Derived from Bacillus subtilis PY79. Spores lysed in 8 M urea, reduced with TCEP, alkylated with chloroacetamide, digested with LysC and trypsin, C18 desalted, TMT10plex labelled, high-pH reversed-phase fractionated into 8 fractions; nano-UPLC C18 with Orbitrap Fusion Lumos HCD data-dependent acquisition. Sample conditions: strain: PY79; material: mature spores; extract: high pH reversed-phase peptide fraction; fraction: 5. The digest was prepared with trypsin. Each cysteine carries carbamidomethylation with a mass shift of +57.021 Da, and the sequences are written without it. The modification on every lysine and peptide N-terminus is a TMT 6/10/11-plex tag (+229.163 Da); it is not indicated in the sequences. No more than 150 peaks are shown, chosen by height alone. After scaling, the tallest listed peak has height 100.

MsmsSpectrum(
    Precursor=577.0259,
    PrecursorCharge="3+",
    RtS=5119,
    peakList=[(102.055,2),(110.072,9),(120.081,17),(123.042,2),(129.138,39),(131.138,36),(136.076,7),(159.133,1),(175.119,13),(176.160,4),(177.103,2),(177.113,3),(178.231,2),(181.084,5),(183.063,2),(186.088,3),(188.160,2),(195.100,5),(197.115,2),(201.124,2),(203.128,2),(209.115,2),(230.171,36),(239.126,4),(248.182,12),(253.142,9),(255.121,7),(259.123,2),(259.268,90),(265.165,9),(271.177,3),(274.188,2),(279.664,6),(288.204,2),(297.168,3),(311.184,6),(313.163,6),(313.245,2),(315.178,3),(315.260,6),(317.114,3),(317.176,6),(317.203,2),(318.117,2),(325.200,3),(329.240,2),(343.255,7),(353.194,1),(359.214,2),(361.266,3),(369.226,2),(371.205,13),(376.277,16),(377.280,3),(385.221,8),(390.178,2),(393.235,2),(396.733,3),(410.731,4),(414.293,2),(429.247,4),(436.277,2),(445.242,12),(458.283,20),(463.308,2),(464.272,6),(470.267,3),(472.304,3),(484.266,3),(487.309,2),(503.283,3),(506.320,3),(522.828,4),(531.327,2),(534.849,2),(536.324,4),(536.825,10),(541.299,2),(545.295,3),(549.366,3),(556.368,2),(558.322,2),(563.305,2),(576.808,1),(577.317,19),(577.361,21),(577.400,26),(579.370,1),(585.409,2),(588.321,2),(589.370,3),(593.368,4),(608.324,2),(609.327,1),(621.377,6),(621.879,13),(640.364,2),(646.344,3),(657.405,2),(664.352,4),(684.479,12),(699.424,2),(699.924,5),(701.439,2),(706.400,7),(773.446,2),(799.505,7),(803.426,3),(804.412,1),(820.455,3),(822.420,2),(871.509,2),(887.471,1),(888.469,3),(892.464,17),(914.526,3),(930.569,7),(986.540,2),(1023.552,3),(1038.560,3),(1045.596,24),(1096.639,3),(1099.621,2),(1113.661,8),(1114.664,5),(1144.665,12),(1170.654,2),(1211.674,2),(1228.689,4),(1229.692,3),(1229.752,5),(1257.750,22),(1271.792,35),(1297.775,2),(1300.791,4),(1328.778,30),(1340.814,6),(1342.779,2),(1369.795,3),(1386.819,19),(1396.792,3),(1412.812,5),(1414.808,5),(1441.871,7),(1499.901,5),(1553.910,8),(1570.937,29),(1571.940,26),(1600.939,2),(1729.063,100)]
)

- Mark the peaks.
  1729.063 is precursor | 129.138 is tag reporter | 230.171 is tag ion | 131.138 is tag reporter | 1271.792 is y(9) | 1328.778 is b(8) | 1045.596 is b(5) | 1257.750 is b(7) | 458.283 is b(2) | 1386.819 is y(10) | 175.119 is y(1) | 684.479 is y(6) | 1144.665 is b(6) | 1441.871 is b(9) | 799.505 is y(7) | 343.255 is b(1) | 930.569 is b(4) | 315.260 is a(1) | 1229.752 is a(7) | 1300.791 is a(8) | 271.177 is y(2)-NH3 | 1369.795 is y(10)-NH3 | 914.526 is y(8) | 588.321 is int(N(deam)KD) | 288.204 is y(2) | 585.409 is y(5)

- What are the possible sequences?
  LN(deam)KDDVLAILR, probability 0.99

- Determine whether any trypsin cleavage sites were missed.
  1 missed: after K3.

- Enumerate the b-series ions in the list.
  b1, b2, b4, b5, b6, b7, b8 and b9.

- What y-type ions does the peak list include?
  y1, y2, y5, y6, y7, y8, y9 and y10.

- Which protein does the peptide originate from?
  Probable NADH-dependent butanol dehydrogenase 2 (yugK, O05240), residues 377 to 387.